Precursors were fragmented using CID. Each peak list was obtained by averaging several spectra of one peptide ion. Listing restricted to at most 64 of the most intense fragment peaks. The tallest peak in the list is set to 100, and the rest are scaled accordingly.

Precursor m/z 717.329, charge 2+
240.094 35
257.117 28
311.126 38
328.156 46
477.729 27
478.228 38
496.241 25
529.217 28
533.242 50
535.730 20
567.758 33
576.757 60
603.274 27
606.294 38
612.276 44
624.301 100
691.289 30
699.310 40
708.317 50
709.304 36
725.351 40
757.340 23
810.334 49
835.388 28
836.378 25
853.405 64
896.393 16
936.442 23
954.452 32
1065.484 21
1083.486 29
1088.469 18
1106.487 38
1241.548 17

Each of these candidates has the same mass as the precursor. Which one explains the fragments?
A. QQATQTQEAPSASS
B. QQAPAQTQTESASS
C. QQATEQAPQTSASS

QQAPAQTQTESASS, candidate B.

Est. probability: 0.99
Fragment ions:
- y7, 709.304
- y8, 810.334
- y11, 1106.487
- b2, 257.117
- b3, 328.156
- b5, 496.241
- b6, 624.301
- b7, 725.351
- b8, 853.405
- b9, 954.452
- b10, 1083.486
- b12, 1241.548
- y7-H2O, 691.289
- y11-H2O, 1088.469
- b2-NH3, 240.094
- b3-NH3, 311.126
- b5-H2O, 478.228
- b6-H2O, 606.294
- b8-H2O, 835.388
- b8-NH3, 836.378
- b9-H2O, 936.442
- b10-H2O, 1065.484
- p-H2O++, 708.317